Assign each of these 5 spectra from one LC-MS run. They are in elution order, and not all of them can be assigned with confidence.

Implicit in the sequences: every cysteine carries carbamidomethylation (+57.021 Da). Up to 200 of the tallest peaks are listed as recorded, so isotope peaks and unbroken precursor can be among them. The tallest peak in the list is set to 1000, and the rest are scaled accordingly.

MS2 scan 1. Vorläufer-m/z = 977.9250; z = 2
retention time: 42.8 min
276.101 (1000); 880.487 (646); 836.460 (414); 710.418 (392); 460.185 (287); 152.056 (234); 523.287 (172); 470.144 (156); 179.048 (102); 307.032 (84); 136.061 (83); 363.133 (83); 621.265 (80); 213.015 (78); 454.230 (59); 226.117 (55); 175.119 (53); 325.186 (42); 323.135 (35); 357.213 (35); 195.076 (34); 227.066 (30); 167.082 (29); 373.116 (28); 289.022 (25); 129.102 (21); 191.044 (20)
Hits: unidentified

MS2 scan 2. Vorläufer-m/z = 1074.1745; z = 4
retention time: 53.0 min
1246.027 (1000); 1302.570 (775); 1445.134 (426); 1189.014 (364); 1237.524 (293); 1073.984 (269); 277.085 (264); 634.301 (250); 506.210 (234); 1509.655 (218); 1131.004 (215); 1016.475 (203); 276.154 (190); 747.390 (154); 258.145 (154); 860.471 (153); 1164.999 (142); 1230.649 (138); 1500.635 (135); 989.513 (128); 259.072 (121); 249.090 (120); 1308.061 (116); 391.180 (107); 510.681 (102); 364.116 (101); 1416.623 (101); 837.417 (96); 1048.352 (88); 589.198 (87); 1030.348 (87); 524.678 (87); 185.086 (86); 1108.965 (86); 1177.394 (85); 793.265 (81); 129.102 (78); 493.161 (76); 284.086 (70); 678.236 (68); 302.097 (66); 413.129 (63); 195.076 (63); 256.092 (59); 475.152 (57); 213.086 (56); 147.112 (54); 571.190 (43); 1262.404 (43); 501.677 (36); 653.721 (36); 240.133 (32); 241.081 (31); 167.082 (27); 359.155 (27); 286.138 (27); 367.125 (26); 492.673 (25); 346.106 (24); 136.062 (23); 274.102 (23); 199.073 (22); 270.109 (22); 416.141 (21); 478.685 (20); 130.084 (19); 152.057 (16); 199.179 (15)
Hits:
1) M(ox)ESEGGADDS(ph)AEEGDLLDDDDNEDRGDDQLELIKDDEK: near certain, 99%
Modified residues: oxidation on M1 and phosphorylation on S10; Source protein: Heterogeneous nuclear ribonucleoproteins C1/C2 (HNRNPC, P07910); Protein's organism: Homo sapiens
Peak identities: 129.102: y1-18, 130.084: y1-17, 147.112: y1, 213.086: b2-64, 249.090: a2, 256.092: int SEG-18, 258.145: y2-18, 259.072: b2-18, 274.102: int SEG, 276.154: y2, 277.085: b2, 286.138: int GDL, 302.097: int ADD, 346.106: b3-18, 359.155: int KDD, 364.116: b3, 391.180: y3, 416.141: int GDDQ, 475.152: b4-18, 493.161: b4, 506.210: y4, 634.301: y5, 678.236: b7, 747.390: y6, 793.265: b8, 837.417: y14(2+), 860.471: y7, 989.513: y8, 1016.475: y17(2+), 1048.352: b11-98, 1177.394: b12-98, 1189.014: y20(2+), 1230.649: y10, 1237.524: y21-18(2+)

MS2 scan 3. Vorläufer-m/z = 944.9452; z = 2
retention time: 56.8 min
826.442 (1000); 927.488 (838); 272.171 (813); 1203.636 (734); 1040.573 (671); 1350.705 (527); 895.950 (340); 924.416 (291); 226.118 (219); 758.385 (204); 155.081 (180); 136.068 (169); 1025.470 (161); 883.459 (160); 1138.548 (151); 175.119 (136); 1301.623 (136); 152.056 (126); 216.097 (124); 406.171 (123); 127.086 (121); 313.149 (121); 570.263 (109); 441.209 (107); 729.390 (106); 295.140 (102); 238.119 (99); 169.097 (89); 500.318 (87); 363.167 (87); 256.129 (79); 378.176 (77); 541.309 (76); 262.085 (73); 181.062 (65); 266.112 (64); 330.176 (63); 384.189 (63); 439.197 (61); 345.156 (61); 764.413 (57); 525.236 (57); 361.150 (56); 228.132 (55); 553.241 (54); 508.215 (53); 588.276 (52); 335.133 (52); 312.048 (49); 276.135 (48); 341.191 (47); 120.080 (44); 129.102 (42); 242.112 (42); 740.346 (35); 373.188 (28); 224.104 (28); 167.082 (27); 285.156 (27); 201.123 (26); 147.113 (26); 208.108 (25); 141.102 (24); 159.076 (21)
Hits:
1) GPASQFYITPSTSLS(ph)PR: near certain, 98%
Modified residues: phosphorylation on S15; Source protein: YLP motif-containing protein 1 (YLPM1, P49750); Protein's organism: Homo sapiens
Peak identities: 120.080: imm. F, 127.086: a2, 141.102: int PA-28, 155.081: b2, 159.076: int AS, 169.097: int PA, 175.119: y1, 201.123: int SL, 208.108: b3-18, 216.097: int SQ, 226.118: b3, 238.119: int PAS-18, 256.129: int PAS, 272.171: y2, 276.135: int QF, 285.156: a4, 295.140: b4-18, 313.149: b4, 341.191: y3-98, 345.156: int SQF-18, 363.167: int SQF, 384.189: int PASQ, 439.197: int QFY, 441.209: b5, 541.309: y5-98, 570.263: b6-18, 588.276: b6, 729.390: y7-98, 826.442: y8-98, 895.950: precursor-98(2+), 924.416: y8, 927.488: y9-98, 1025.470: y9, 1040.573: y10-98, 1138.548: y10, 1203.636: y11-98, 1301.623: y11, 1350.705: y12-98

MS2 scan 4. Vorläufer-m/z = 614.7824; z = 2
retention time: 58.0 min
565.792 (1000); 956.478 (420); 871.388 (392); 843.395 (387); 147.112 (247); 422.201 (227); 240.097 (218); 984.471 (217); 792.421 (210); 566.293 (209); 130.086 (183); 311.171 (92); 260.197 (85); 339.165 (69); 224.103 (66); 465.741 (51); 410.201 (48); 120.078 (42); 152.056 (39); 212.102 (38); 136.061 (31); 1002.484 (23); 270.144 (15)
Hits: unknown

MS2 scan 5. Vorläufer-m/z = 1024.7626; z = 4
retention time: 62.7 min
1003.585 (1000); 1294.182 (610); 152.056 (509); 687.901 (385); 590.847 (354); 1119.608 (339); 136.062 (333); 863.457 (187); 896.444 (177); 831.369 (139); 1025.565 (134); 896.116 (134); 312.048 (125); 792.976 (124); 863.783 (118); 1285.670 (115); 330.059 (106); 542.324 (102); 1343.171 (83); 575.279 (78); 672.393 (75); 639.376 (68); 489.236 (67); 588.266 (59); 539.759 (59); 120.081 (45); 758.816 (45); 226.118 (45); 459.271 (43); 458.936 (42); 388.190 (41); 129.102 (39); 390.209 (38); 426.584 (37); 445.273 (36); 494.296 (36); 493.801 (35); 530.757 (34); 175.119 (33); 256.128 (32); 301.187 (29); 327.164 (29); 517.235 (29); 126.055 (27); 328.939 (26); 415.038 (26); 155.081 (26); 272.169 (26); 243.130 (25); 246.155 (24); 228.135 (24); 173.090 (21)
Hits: unassigned

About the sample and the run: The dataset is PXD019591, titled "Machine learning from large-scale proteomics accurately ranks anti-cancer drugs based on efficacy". Source organism: Homo sapiens. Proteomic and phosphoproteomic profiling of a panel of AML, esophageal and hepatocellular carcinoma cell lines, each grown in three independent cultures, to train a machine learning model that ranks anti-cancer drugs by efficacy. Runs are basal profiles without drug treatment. The sample: material: cancer cell line. Enzyme used for proteolysis: trypsin. Measurements were performed with Q Exactive Plus as the instrument.